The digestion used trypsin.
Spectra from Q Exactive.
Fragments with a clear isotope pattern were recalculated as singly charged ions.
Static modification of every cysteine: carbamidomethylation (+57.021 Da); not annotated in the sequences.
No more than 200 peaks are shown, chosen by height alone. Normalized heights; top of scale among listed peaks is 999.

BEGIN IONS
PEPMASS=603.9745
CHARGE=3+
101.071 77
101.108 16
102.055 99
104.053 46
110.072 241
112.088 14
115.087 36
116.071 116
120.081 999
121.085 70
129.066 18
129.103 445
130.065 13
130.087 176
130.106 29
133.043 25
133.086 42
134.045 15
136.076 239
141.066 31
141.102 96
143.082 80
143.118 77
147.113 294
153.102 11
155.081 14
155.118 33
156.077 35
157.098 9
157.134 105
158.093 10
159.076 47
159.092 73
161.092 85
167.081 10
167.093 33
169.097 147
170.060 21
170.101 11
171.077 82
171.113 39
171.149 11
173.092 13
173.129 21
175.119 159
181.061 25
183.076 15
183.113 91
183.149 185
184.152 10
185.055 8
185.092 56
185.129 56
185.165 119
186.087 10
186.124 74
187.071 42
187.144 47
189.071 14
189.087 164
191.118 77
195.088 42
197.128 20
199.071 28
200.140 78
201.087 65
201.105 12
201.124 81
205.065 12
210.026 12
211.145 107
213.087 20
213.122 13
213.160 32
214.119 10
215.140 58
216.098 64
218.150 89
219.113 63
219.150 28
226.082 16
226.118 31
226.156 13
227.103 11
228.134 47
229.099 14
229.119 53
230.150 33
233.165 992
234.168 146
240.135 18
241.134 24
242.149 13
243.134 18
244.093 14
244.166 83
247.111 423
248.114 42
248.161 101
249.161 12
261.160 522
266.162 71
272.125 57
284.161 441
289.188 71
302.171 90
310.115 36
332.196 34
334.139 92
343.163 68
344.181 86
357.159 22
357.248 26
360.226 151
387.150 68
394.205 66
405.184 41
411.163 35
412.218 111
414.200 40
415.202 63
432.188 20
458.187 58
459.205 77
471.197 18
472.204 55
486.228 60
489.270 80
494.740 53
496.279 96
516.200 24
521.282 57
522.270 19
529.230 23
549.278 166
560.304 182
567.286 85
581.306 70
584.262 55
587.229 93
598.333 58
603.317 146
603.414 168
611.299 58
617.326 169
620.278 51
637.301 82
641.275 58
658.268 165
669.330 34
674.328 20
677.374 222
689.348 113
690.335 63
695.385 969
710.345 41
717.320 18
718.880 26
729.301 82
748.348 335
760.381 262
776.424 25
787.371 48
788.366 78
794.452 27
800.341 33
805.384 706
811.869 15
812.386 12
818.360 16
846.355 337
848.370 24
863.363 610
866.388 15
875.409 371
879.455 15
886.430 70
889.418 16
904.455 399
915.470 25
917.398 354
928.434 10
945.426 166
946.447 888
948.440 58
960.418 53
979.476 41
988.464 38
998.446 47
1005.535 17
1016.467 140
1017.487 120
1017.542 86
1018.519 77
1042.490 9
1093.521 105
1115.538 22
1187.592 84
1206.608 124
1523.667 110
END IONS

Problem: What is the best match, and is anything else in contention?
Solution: APMFHGFEVVPGKEHK (almost certain, 99%)

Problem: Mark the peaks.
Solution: 101.11: K immonium; 102.06: E immonium; 104.05: M immonium; 110.07: H immonium; 120.08: F immonium; 121.09: F immonium isotope; 129.10: y1-H2O; 130.09: y1-NH3; 130.11: y1-H2O isotope; 141.10: a2; 147.11: y1; 169.10: b2; 170.10: b2 isotope; 266.16: y2-H2O; 334.14: int. GFE; 412.22: int. PGKE; 459.21: b8++; 471.20: int. HGFE; 549.28: int. PGKEH; 581.31: y5-NH3; 584.26: b5; 598.33: y5; 677.37: y6-H2O; 695.39: y6; 717.32: int. PMFHGF; 788.37: b7; 794.45: y7; 917.40: b8; 998.45: b9-H2O; 1005.54: y9-NH3; 1016.47: b9; 1115.54: b10